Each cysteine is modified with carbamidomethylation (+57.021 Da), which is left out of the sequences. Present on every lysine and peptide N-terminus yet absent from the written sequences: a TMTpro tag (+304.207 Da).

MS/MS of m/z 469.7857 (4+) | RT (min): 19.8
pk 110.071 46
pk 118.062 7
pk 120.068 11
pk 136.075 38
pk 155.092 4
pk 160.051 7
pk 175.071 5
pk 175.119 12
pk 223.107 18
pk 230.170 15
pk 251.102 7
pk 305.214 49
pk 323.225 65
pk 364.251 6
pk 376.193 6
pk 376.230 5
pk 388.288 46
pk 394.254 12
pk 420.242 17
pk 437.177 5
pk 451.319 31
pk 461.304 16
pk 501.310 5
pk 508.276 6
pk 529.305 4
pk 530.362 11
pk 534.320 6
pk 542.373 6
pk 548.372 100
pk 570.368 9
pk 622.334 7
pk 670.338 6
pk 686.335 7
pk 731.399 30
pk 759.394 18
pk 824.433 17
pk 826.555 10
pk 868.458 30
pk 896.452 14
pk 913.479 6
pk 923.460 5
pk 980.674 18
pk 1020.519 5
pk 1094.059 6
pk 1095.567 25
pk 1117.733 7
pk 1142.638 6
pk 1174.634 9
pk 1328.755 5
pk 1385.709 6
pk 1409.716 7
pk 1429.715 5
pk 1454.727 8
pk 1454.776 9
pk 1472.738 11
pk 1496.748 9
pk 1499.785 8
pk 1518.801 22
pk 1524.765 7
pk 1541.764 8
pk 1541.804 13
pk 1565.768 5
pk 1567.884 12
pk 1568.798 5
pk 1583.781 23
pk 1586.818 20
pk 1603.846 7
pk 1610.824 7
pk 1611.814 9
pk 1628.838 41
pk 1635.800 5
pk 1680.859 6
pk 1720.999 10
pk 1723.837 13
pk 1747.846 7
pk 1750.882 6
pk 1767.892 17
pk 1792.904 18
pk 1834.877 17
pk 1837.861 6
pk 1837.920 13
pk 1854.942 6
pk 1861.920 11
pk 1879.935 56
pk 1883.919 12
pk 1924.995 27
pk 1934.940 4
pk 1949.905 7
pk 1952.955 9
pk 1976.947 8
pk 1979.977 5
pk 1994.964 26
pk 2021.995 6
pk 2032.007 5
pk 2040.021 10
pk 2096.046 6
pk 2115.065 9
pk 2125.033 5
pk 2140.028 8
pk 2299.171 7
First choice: TESHHKPK
Estimated confidence: confident
Modified residues: only the fixed ones
Elemental formula: C65[13C]21H141N17[15N]6O22
Share of listed intensity explained: 26%
Bond coverage: 5 of 7
Precursor neutral mass: 1875.114 Da
Order not shown by the fragments: T1-S3
Fragment annotation: y2 at 548.372 | whole tag at 305.214 | H immonium at 110.071 | y1 at 451.319 | a4 at 731.399 | a5 at 868.458 | y3 at 980.674 | b4 at 759.394 | b5 at 896.452 | y2-H2O at 530.362 | b3 at 622.334 | y4 at 1117.733 | b6 at 1328.755

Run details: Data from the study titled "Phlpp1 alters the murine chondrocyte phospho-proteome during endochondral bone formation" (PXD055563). The biological source of the sample is Mus musculus. Sample details: material: chondrocytes; extract: total protein (unenriched); fraction: 10. The proteins underwent trypsin digestion. Spectra from Orbitrap Fusion Lumos.